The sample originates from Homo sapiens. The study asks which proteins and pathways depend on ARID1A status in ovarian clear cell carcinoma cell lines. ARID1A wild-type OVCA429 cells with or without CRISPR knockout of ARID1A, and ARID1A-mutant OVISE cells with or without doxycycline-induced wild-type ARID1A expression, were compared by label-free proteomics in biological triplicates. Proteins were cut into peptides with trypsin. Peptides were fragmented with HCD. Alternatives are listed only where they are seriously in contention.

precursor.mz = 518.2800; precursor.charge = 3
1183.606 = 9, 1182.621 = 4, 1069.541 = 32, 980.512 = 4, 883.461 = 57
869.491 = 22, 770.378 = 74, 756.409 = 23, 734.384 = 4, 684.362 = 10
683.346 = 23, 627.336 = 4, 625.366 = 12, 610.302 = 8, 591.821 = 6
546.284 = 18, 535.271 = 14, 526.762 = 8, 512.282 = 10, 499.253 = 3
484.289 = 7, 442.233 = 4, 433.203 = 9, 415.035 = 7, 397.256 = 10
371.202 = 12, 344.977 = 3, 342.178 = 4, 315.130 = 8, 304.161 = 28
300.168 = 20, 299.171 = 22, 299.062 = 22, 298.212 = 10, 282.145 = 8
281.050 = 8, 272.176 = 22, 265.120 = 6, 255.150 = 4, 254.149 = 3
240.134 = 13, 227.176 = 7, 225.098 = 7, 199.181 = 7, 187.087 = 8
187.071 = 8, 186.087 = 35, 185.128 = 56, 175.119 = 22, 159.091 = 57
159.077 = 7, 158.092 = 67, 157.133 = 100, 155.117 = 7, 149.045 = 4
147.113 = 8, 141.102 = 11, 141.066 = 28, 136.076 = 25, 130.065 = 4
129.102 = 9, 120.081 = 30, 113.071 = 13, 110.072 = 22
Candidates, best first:
- NALALWLSHLEER as its M+1 isotope (90%)
Modified residues: none
Molecular formula: C70H110N20O20
Monoisotopic mass: 1550.8205 Da
Taxon: Homo sapiens
Peak annotations: imm. H 110.07; int(AL-28) 157.13; a2 158.09; imm. W 159.09; y1 175.12; int(AL) 185.13; b2 186.09; int(SH) 225.10; int(LW-28) 272.18; b3-17 282.15; int(LAL) 298.21; b3 299.17; int(LW) 300.17; y2 304.16; y5(2+) 342.18; y3 433.20; y7(2+) 442.23; int(LALW) 484.29; y8-17(2+) 526.76; y8(2+) 535.27; y4 546.28; y9(2+) 591.82; y10(2+) 627.34; y5 683.35; y6 770.38; b8 869.49; y7 883.46; y8 1069.54; y9 1182.62